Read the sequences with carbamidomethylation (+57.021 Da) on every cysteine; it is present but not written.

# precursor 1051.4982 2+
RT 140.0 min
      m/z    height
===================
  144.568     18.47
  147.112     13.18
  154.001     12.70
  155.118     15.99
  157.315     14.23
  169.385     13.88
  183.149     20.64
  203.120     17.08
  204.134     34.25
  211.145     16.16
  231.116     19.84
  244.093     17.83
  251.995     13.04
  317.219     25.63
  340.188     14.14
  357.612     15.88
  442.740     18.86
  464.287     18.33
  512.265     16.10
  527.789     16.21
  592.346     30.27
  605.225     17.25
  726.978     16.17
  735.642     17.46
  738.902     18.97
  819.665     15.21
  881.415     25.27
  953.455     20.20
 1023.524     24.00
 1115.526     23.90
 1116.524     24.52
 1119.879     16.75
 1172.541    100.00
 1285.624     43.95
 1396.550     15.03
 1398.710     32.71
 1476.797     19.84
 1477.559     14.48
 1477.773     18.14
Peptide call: VMTENELLGYACEQFLGK
P(correct): 0.99
Next best: none close
Modified residues: only the fixed ones
Elemental formula: C92H144N22O30S2
Monoisotopic mass: 2100.9860 Da
Matched intensity: 50%
Backbone bonds with an ion: 11 of 17
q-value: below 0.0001
Source protein: Flotillin (LOC127363465, A0A8P4KI06)
Residues whose order the peaks leave open: V1-M2, T3-E6, Y10-A11, C12-E13
Annotation: 147.112 (y1) | 203.120 (a2) | 204.134 (y2) | 231.116 (b2) | 244.093 (EN internal) | 317.219 (y3) | 464.287 (y4) | 592.346 (y5) | 881.415 (y7) | 1115.526 (y9) | 1116.524 (y9 iso1) | 1172.541 (y10) | 1285.624 (y11) | 1398.710 (y12)

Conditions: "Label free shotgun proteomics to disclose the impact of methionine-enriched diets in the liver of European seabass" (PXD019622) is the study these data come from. The sample was sourced from Dicentrarchus labrax. Sample conditions: material: liver; time: 85 days of feeding. Digest: trypsin. Which instrument? Q Exactive.